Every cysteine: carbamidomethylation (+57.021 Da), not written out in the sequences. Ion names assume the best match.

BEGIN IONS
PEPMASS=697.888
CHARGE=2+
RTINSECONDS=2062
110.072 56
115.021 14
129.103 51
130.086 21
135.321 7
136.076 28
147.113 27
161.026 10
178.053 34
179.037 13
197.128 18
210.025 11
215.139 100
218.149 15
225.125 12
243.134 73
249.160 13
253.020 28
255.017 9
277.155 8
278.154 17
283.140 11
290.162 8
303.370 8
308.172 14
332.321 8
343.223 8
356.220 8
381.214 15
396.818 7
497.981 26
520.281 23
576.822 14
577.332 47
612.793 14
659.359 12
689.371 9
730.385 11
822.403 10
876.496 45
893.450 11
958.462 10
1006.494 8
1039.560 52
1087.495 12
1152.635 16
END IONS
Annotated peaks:
a(2)	215.139
b(2)	243.134
y(9)	1039.560
y(1)-18	129.103
y(5)	577.332
y(8)	876.496
immonium Y	136.076
y(1)	147.113
y(9)(2+)	520.281
y(1)-17	130.086
internal PV	197.128
y(10)	1152.635
y(2)	218.149
y(3)	381.214
y(10)(2+)	576.822
internal IY-28	249.160
b(2)-18	225.125
precursor-17(2+)	689.371
b(3)	356.220
internal IY	277.155
Potential peptides:
  EIIYGNKPVYAK 0.99
Formula: C66H103N15O18 | Explained intensity: 61% | Bonds covered: 7 of 11 | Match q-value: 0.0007 | Observed mass: 1393.761 Da | Residues the ladder does not order: E1-I2, G5-K7, P8-V9

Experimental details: Enzyme used for proteolysis: trypsin. Run on Q Exactive, fragmented with HCD.